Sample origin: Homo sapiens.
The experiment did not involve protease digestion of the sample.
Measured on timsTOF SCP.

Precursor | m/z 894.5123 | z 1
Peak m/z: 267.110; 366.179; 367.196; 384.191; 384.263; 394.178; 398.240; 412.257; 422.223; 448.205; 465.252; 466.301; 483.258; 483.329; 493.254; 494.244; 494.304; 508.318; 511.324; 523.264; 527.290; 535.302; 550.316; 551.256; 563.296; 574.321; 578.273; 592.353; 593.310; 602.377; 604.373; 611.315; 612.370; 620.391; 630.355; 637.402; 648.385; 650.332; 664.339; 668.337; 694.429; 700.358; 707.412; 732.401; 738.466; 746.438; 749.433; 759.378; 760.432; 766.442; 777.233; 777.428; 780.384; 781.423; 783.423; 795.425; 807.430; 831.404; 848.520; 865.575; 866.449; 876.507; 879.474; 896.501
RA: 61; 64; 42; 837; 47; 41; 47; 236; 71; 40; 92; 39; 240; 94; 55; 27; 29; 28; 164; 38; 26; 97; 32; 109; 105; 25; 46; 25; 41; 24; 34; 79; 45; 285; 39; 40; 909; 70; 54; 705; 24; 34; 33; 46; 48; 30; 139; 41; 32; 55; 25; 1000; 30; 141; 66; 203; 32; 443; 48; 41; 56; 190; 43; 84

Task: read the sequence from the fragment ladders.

In neutral form, the 1+ precursor at m/z 894.5123 has a mass of 893.505 Da.

Take water plus a proton (19.018) as the start and read the y series from the C-terminus:
y 384.191: +365.173 = a gap (residues unknown)
y 483.258: +99.067 = V
y 611.315: +128.057 = Q
y 668.337: +57.022 = G
y 781.423: +113.086 = L/I
Remaining mass between the last y ion and MH+: 113.09 = L/I

b ladder as read from the N-terminus, with a proton (1.007) as the base:
b 412.257: +411.250 = a gap (residues unknown)
b 511.324: +99.067 = V
b 648.385: +137.061 = H
b 777.428: +129.043 = E
Beyond the last b ion, up to the whole peptide (MH+, less water): 99.07 = V

Peptide match LIGQVHEV; calc. mass 893.497 Da. These steps cannot tell L from I.

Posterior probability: 99%
Annotated peaks:
267.110,int HE
366.179,y3-18
384.191,y3
384.263,a4
398.240,int IGQV
412.257,b4
422.223,int GQVH
465.252,y4-18
483.258,y4
483.329,a5
494.244,int QVHE
494.304,b5-17
511.324,b5
593.310,y5-18
611.315,y5
620.391,a6
648.385,b6
650.332,y6-18
668.337,y6
749.433,a7
777.428,b7
781.423,y7